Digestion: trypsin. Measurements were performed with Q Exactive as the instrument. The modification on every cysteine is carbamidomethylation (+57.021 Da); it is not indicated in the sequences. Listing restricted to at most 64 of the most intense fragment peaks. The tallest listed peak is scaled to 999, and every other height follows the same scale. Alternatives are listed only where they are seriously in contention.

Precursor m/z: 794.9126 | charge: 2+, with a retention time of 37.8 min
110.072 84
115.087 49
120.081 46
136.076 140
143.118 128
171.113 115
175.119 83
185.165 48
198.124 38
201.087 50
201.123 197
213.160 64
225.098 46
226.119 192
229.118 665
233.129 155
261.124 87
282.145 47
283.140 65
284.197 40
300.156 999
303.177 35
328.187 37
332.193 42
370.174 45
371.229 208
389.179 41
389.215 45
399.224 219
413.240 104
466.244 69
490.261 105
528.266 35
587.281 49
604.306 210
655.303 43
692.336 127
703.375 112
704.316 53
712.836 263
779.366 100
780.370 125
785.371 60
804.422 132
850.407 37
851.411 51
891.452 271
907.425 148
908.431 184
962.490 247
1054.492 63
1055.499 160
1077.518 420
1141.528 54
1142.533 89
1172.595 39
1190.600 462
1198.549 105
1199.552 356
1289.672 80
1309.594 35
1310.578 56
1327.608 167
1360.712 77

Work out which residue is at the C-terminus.
Lysine (K)

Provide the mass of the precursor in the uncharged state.
That works out to 1587.811 Da: (m/z − 1.00728) × 2.

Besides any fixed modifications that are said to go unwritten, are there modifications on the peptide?
No.

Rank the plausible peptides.
VEAVLDASTVNTGNAK, probability 99%

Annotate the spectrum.
  300.156 b3
  229.118 b2
  1190.600 y12
  1077.518 y11
  891.452 y9
  962.490 y10
  399.224 b4
  604.306 y6
  371.229 a4
  201.123 a2
  804.422 y8
  143.118 int(AV-CO)
  171.113 int(AV)
  703.375 y7
  490.261 y5
  413.240 int(EAVL)
  1289.672 y13
  1360.712 y14
  213.160 int(VL)
  201.087 int(EA)
  587.281 y6-NH3
  185.165 int(VL-CO)
  282.145 b3-H2O
  389.215 y4
  332.193 y3
  284.197 int(AVL)
  1172.595 y12-H2O
  328.187 int(VLD)

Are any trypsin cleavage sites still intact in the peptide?
No.

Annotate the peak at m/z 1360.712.
m/z 1360.712 is labelled y14, which refers to the last 14 residues (AVLDASTVNTGNAK), charge 1+.